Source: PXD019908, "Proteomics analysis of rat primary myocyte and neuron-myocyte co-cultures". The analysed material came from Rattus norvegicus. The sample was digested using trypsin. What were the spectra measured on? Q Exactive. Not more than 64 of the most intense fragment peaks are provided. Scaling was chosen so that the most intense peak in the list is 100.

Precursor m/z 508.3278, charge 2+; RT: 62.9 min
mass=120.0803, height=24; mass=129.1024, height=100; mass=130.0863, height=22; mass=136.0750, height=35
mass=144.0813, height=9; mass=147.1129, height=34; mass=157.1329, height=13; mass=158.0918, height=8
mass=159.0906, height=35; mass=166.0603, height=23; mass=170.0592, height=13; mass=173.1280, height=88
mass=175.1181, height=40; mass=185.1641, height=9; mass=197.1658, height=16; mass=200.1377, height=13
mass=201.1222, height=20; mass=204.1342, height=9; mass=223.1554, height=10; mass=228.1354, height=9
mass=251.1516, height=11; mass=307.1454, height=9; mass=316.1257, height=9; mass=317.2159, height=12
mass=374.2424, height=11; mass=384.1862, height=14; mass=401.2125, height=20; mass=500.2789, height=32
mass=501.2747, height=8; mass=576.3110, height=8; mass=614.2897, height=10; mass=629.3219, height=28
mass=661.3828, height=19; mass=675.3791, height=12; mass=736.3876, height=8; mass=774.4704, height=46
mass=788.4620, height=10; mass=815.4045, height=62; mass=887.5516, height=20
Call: KLLSSLGGIK (99%)
Modifications: none; Formula: C46H86N12O13; Monoisotopic mass: 1014.6437 Da; Mass error: -2.6 ppm; Explained intensity: 30%; Source protein: Stalled ribosome sensor GCN1 (Gcn1, F1LRI5); Protein positions: 590-599; Organism: Rattus norvegicus
Matched peaks:
147.1129	y1
317.2159	y3
374.2424	y4
661.3828	y7
774.4704	y8
887.5516	y9
129.1024	y1-H2O
130.0863	y1-NH3